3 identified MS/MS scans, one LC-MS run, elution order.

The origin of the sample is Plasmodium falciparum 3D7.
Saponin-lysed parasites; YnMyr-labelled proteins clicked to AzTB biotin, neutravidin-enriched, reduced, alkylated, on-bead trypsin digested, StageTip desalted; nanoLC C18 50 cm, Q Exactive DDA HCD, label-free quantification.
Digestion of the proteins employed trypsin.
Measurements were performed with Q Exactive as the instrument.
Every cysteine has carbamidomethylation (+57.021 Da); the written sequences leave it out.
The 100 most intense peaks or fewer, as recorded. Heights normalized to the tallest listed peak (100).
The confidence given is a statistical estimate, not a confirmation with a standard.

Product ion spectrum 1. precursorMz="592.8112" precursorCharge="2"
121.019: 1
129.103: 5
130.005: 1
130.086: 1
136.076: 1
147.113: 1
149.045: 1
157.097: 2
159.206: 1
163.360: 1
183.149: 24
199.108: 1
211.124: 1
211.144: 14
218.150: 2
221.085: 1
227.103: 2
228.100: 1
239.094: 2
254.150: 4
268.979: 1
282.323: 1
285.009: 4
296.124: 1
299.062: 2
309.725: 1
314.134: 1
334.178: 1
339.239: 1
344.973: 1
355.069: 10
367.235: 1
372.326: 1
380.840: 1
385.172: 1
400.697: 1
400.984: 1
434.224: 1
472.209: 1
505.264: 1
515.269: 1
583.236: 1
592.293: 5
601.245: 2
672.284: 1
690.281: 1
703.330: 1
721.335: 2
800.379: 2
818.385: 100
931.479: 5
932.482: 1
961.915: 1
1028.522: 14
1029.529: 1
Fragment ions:
m/z 147.11: y1
m/z 218.15: y2
m/z 434.22: y4
m/z 505.26: y5
m/z 721.34: y7
m/z 818.39: y8
m/z 931.48: y9
m/z 1028.52: y10
m/z 157.10: b2
m/z 254.15: b3
m/z 367.24: b4
m/z 130.09: y1-NH3
m/z 703.33: y7-H2O
m/z 800.38: y8-H2O
m/z 400.70: y8-H2O++
m/z 129.10: a2
m/z 339.24: a4
m/z 183.15: internal-PL-CO
m/z 199.11: internal-PE-CO
m/z 211.14: internal-PL
m/z 227.10: internal-PE
m/z 296.12: internal-PES-H2O
m/z 314.13: internal-PES
m/z 385.17: internal-PESA
m/z 601.25: internal-PESASE
m/z 932.48: y9 isotope
m/z 1029.53: y10 isotope
Likeliest peptide: GVPLPESASEAK
Confidence in the match: 99%
Other contenders: n/a
Mods: none
Calculated monoisotopic mass: 1183.6085 Da
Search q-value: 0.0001
From protein: TMEM205-like domain-containing protein (PF3D7_1237700, Q8I546)
Protein's organism: Plasmodium falciparum

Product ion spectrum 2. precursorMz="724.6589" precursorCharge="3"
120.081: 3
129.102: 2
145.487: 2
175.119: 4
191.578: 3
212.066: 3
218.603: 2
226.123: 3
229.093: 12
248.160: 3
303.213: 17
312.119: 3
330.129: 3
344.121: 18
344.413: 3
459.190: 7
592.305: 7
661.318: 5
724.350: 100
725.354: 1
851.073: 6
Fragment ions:
m/z 175.12: y1
m/z 303.21: y2
m/z 592.31: y5
m/z 661.32: y12++
m/z 229.09: b2
m/z 344.12: b3
m/z 212.07: b2-NH3
m/z 120.08: Imm-F
Likeliest peptide: NNDICSFNAQTDTVSSDKR
Confidence in the match: 90%
Other contenders: n/a
Mods: only the fixed ones
Calculated monoisotopic mass: 2170.9549 Da
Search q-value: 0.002
From protein: Erythrocyte binding antigen-181 (PF3D7_0102500, Q8I2B4)
Protein's organism: Plasmodium falciparum

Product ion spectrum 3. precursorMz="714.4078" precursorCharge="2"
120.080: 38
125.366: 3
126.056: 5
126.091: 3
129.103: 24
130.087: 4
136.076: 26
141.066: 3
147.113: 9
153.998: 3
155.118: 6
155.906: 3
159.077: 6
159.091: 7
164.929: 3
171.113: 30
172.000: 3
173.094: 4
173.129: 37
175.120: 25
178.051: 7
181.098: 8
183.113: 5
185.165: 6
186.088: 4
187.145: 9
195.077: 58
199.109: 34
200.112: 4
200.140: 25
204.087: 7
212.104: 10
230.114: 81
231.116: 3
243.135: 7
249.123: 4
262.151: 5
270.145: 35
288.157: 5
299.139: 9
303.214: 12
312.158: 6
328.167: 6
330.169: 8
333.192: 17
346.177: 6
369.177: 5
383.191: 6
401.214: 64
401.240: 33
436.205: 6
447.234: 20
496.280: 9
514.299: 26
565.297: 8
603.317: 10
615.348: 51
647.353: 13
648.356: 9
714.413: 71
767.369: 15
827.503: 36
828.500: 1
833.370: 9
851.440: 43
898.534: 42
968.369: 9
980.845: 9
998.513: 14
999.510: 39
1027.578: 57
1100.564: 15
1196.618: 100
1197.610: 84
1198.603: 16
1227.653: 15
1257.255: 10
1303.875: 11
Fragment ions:
m/z 175.12: y1
m/z 401.21: y3
m/z 514.30: y4
m/z 615.35: y5
m/z 827.50: y7
m/z 898.53: y8
m/z 1027.58: y9
m/z 288.16: b3
m/z 401.24: b4
m/z 496.28: y4-H2O
m/z 183.11: b2-H2O
m/z 270.15: b3-H2O
m/z 173.13: a2
m/z 714.41: precursor++
m/z 312.16: internal-SIE-H2O
m/z 330.17: internal-SIE
m/z 828.50: y7 isotope
Likeliest peptide: SLSIEALVTIPER
Confidence in the match: 99%
Other contenders: n/a
Mods: none
Calculated monoisotopic mass: 1426.8031 Da
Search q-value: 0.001
From protein: Karyopherin beta (PF3D7_0524000, Q8I3M5)
Protein's organism: Plasmodium falciparum
Looks chimeric with: TQPTFGFTVNWK [z=2] - y1 147.11, b2 230.11, y2 333.19, y3 447.23, y5 647.35, y7 851.44, y8 998.51, y10 1196.62